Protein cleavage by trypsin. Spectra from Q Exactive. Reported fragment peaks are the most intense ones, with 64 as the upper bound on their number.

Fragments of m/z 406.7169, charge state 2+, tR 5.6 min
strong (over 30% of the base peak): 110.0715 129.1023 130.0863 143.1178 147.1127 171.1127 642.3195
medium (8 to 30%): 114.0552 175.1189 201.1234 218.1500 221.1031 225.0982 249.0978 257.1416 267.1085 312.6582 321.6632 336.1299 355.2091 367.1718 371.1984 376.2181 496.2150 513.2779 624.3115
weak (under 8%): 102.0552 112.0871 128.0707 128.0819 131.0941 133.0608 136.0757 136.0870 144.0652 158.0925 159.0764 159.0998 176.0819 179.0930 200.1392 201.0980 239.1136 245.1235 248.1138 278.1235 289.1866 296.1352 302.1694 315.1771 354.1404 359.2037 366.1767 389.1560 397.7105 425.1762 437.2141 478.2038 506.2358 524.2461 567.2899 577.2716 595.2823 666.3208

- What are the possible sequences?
  AVEHSAAK - 0.99

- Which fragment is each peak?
  147.1127 [y1] | 218.1500 [y2] | 289.1866 [y3] | 376.2181 [y4] | 513.2779 [y5] | 257.1416 [y5^2] | 642.3195 [y6] | 321.6632 [y6^2] | 371.1984 [y7^2] | 171.1127 [b2] | 437.2141 [b4] | 524.2461 [b5] | 595.2823 [b6] | 666.3208 [b7] | 129.1023 [y1-18] | 130.0863 [y1-17] | 200.1392 [y2-18] | 201.1234 [y2-17] | 624.3115 [y6-18] | 312.6582 [y6-18^2] | 506.2358 [b5-18] | 577.2716 [b6-18] | 143.1178 [a2] | 567.2899 [a6] | 397.7105 [prec-18^2] | 159.0764 [internal SA] | 225.0982 [internal HS] | 239.1136 [internal EH-28] | 249.0978 [internal EH-18] | 267.1085 [internal EH] | 278.1235 [internal HSA-18] | 296.1352 [internal HSA] | 336.1299 [internal EHS-18] | 354.1404 [internal EHS] | 366.1767 [internal VEH] | 367.1718 [internal HSAA] | 425.1762 [internal EHSA] | 102.0552 [Imm-E] | 110.0715 [Imm-H]

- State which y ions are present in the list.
  y1, y2, y3, y4, y5, y6 and y7.

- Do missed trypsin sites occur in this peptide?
  Missed sites: 0.